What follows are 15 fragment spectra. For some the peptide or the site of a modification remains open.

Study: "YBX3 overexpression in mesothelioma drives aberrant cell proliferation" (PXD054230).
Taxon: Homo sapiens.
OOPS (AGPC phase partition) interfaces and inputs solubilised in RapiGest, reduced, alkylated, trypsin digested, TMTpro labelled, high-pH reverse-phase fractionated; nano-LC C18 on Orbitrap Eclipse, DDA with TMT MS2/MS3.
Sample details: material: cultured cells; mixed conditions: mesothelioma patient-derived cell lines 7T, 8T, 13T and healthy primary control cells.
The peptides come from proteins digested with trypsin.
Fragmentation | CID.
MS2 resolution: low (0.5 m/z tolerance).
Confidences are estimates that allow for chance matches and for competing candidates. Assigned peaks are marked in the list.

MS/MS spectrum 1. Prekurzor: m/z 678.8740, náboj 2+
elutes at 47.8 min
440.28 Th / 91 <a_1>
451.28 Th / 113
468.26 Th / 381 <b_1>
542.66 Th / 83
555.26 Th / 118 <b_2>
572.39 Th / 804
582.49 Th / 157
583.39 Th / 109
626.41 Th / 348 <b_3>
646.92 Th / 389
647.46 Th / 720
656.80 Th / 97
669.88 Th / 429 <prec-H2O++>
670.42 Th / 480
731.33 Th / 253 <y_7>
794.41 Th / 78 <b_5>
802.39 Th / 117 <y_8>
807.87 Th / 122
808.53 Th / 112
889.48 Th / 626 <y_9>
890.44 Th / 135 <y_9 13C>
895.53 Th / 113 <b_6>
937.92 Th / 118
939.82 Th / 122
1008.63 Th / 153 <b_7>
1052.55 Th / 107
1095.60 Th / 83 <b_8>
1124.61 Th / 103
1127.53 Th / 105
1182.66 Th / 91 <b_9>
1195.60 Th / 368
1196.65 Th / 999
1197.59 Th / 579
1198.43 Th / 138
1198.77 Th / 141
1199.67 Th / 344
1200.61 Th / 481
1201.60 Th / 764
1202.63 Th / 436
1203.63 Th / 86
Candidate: (tmtpro)-YSAPATLSSR (0.99)
Theoretical neutral mass: 1355.7370 Da
Species: Homo sapiens

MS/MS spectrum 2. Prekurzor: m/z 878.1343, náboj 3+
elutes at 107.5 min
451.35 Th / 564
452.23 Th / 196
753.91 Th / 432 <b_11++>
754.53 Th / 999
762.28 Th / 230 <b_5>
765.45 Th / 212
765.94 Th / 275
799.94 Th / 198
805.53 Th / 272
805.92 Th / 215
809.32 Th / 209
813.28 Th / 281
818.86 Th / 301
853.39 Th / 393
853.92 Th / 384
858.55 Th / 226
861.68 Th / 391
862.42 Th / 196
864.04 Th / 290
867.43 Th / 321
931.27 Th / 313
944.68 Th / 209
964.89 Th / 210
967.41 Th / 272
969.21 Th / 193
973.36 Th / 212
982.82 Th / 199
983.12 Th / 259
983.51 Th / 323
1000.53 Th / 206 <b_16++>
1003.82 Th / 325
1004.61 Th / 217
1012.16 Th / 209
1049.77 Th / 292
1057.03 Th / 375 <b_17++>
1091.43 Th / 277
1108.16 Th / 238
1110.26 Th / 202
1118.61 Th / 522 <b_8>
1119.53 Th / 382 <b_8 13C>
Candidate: (tmtpro)-FGPGVIENPQYPNPALLSLTGSG (0.60)

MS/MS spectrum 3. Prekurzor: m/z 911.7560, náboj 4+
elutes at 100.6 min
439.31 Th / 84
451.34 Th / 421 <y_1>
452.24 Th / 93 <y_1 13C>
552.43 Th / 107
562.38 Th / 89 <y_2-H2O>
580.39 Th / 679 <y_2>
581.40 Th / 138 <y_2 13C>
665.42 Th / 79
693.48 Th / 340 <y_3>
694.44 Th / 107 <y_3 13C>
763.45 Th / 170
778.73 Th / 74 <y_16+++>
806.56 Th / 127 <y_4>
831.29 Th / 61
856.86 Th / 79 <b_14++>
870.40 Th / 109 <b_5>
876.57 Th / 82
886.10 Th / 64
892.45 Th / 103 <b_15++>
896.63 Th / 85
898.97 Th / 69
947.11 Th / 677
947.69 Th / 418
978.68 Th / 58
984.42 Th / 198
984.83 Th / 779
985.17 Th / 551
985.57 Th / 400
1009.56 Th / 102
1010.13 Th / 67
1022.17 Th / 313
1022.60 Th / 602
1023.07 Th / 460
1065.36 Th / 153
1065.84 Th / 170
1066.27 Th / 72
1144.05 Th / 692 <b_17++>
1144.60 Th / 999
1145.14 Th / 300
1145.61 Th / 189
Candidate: (tmtpro)-SMEFAPSEGAGTQDAAK(tmtpro)PLEVLLLEK(tmtpro) (0.90)
Theoretical neutral mass: 3643.0000 Da
Species: Homo sapiens

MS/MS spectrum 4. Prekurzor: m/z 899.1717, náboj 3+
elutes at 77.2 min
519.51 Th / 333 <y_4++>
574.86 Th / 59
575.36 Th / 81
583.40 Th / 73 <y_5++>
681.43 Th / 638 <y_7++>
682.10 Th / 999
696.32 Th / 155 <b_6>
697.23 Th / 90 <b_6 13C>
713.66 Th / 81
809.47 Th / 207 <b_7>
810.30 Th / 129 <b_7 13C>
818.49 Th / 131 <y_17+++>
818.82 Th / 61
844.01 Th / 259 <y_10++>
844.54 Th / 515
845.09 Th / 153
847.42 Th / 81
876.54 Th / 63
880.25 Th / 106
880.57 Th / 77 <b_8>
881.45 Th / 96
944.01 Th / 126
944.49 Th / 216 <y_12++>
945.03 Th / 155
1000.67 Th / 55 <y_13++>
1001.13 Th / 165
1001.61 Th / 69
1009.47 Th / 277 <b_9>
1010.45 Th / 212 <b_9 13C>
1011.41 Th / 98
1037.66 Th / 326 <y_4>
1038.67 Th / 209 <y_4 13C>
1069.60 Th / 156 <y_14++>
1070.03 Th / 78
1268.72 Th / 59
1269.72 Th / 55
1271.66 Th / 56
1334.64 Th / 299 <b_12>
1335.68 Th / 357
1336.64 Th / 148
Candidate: (ac)-SNPFAHLAEPLDPVQPGK(tmtpro)K(tmtpro) (0.90)
Theoretical neutral mass: 2694.4990 Da
Species: Homo sapiens

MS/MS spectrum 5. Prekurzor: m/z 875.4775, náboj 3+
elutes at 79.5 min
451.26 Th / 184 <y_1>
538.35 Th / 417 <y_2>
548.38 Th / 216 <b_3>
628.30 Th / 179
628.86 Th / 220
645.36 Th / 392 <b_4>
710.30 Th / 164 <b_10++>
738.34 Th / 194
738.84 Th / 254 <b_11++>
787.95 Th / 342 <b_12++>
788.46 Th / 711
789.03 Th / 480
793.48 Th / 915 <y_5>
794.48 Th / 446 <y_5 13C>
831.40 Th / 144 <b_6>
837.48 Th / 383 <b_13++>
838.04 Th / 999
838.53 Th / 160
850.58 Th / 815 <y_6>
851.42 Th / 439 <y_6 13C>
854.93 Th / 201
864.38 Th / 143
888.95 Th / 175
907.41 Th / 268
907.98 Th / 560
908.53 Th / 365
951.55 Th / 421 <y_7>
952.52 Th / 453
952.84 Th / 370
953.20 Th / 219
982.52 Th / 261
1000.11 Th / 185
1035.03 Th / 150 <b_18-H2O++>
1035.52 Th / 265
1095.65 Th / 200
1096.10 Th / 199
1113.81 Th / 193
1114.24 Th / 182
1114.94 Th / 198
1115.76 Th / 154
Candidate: (tmtpro)-ATAPVSFNYYGVVTGPSASK(tmtpro) (0.90)
Theoretical neutral mass: 2623.4143 Da
Species: Homo sapiens

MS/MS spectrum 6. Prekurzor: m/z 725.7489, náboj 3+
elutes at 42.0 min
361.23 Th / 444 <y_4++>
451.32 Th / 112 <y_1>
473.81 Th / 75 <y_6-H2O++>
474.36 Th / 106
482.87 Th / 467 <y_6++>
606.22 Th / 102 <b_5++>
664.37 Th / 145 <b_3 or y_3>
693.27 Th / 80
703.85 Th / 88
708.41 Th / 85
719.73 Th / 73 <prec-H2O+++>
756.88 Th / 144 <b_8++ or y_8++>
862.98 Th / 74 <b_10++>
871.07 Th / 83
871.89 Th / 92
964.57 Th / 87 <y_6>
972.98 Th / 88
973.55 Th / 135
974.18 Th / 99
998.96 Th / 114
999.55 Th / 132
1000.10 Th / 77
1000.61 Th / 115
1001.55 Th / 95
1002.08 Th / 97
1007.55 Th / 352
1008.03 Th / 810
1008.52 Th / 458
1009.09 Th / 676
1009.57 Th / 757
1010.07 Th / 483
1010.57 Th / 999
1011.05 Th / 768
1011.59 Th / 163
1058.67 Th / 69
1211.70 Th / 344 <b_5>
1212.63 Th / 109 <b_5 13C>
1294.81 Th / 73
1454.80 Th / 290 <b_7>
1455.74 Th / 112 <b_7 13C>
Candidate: (tmtpro)-MVEK(tmtpro)DQDGGRK(tmtpro) (0.99)
Theoretical neutral mass: 2174.2299 Da
Species: Homo sapiens

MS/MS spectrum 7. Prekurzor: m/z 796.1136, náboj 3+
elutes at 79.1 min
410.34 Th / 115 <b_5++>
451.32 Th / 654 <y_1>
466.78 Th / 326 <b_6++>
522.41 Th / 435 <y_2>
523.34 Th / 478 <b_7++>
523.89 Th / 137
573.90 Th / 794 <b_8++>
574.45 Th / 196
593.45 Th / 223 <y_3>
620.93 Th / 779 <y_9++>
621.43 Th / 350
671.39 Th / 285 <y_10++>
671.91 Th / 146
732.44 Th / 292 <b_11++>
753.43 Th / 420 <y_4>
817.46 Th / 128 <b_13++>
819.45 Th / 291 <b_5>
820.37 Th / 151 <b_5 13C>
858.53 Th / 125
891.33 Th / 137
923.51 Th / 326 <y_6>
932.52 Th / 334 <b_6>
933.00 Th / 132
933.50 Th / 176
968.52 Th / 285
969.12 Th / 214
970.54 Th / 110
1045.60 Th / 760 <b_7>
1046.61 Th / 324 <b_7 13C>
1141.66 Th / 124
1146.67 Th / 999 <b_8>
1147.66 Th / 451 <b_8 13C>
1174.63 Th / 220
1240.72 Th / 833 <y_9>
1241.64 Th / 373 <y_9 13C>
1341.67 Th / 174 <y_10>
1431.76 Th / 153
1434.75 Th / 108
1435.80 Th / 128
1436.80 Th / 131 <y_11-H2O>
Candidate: (tmtpro)-EANSIIITPGYGLC(cam)AAK(tmtpro) (0.99)
Theoretical neutral mass: 2385.3223 Da
Species: Homo sapiens

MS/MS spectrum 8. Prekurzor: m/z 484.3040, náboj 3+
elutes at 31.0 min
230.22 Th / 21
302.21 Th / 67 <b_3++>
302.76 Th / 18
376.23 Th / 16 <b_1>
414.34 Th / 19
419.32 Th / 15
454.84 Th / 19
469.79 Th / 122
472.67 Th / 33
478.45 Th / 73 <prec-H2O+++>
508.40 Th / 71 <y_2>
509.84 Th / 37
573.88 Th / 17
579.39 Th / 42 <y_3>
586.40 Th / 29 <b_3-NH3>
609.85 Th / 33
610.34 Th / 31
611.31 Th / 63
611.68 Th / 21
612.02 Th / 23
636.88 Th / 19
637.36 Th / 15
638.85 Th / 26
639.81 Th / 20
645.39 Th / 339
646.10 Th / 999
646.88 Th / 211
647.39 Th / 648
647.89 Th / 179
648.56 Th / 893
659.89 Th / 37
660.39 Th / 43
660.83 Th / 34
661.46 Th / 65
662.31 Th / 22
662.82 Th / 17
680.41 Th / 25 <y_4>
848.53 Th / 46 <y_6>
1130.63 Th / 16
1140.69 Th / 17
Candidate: (tmtpro)-AARPATAGK(tmtpro) (0.90)
Theoretical neutral mass: 1449.8913 Da
Species: Homo sapiens

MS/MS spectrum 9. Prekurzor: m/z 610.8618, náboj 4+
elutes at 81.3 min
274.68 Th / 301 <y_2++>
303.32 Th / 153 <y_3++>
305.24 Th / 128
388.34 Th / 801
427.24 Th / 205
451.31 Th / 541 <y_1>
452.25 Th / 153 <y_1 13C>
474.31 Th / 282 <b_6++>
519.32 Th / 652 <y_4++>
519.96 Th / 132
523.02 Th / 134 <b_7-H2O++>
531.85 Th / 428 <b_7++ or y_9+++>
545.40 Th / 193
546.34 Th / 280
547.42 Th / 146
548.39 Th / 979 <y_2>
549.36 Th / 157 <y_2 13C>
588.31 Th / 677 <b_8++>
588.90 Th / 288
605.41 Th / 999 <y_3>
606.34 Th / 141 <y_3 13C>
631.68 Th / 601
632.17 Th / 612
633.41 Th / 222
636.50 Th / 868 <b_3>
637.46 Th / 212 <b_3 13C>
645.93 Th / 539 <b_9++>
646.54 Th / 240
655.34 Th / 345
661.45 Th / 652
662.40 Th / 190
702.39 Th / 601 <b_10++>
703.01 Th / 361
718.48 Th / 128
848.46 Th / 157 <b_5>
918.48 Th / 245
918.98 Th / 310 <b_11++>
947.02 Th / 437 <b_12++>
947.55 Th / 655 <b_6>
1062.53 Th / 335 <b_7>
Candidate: (tmtpro)-MSLPDVDLDLK(tmtpro)GPK(tmtpro) (0.99)
Theoretical neutral mass: 2439.4229 Da
Species: Homo sapiens

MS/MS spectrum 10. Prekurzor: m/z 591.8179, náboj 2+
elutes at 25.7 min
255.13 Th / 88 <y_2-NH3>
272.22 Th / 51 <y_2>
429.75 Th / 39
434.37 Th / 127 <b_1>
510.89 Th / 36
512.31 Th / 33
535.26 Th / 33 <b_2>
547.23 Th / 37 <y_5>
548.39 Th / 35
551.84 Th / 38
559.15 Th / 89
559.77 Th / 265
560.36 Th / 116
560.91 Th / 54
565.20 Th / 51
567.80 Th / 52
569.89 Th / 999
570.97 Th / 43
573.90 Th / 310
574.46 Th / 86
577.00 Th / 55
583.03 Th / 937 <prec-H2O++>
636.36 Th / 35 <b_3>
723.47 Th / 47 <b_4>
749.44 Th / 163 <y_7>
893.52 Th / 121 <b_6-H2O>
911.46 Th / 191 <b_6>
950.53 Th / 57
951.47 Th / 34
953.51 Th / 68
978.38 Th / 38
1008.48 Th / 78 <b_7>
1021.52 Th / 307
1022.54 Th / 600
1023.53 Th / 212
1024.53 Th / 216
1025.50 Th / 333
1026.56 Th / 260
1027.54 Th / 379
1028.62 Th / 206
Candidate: (tmtpro)-ETTSSTPR (0.99)
Theoretical neutral mass: 1181.6213 Da
Species: Homo sapiens

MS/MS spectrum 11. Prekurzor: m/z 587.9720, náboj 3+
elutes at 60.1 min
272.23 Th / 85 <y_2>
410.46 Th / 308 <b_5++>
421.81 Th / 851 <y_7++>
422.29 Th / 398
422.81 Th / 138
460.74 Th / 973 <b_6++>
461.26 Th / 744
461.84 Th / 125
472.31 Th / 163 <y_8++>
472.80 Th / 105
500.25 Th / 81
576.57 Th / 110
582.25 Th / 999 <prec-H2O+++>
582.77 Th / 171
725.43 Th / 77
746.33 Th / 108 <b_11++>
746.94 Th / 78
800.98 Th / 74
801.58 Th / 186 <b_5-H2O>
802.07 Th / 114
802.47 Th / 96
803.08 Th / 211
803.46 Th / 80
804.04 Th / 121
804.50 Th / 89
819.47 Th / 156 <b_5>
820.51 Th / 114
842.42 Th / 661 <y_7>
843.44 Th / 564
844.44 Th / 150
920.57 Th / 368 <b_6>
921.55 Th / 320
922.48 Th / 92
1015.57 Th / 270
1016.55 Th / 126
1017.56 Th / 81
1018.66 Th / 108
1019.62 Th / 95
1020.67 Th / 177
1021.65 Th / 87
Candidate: (tmtpro)-WASGLTPAQNC(cam)PR (0.90)
Theoretical neutral mass: 1760.8953 Da
Species: Homo sapiens

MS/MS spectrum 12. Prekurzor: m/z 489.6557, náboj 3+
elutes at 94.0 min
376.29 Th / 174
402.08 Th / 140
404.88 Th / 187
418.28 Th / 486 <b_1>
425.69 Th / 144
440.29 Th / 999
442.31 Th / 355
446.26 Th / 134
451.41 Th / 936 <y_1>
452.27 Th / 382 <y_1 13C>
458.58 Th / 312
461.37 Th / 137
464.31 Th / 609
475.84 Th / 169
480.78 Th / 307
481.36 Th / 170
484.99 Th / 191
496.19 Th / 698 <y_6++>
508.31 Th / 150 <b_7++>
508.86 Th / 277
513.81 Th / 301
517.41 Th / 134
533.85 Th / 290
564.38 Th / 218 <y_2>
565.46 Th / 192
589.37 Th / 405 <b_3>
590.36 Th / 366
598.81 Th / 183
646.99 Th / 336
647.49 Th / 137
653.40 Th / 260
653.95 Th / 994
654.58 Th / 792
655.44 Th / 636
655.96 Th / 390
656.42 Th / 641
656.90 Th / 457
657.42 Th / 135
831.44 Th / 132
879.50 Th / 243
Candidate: (tmtpro)-LGNSLLLK(tmtpro) as its M+1 isotope (0.20) / (tmtpro)-QMLLILK(tmtpro) (0.15)

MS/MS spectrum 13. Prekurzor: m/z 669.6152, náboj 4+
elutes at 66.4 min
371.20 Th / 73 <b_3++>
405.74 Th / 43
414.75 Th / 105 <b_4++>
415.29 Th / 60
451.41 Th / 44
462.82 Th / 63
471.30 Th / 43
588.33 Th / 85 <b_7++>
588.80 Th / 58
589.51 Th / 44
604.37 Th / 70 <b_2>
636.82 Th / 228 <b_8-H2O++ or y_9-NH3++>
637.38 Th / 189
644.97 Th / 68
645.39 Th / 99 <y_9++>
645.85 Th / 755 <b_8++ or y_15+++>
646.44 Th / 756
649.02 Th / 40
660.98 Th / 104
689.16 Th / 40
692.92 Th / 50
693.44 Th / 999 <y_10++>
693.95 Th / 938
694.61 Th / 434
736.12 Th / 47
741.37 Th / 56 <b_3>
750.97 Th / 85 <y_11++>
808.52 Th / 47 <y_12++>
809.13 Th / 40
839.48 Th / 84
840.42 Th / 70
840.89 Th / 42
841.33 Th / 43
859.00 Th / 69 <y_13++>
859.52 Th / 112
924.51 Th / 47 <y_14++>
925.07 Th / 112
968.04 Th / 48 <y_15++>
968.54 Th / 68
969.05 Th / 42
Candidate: (tmtpro)-WLHSMTDDPPTTK(tmtpro)PLTAR (0.90)
Theoretical neutral mass: 2674.4398 Da
Species: Homo sapiens

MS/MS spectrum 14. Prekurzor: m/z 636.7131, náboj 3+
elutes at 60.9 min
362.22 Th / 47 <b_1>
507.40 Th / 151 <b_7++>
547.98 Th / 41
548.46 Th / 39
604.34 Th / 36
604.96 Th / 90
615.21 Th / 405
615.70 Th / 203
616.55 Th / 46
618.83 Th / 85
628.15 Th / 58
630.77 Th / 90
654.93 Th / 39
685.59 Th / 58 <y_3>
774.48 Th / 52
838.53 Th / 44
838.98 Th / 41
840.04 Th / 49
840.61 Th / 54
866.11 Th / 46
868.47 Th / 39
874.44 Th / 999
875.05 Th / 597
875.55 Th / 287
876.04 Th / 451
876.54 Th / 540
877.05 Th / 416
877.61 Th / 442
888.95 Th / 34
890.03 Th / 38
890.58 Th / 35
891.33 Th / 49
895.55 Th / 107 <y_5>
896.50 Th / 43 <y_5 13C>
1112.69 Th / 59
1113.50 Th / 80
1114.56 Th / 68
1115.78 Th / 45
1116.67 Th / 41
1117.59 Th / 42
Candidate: (tmtpro)-GPGNLNRPIFSK(tmtpro) (0.90)
Theoretical neutral mass: 1907.1238 Da
Species: Homo sapiens

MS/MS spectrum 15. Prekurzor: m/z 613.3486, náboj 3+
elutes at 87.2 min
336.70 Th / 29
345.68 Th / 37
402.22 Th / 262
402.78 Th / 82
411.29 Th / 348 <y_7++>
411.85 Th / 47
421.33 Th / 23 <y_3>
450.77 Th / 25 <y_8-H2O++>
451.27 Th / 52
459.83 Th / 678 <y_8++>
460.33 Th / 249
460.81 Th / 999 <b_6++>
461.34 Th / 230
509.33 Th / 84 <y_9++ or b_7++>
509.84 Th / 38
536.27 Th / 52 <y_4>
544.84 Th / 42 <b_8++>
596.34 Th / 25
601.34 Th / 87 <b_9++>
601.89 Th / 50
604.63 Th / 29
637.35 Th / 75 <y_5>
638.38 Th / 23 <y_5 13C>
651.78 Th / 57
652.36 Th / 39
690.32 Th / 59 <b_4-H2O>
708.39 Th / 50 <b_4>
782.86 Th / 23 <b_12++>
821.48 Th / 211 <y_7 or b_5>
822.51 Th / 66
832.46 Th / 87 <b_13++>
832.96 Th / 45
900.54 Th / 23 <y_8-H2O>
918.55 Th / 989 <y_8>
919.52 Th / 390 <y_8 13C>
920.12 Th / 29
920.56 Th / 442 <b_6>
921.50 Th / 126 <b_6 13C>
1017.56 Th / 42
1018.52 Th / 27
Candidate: (tmtpro)-TQSSLVPALTDFVR (0.99)
Theoretical neutral mass: 1837.0270 Da
Species: Homo sapiens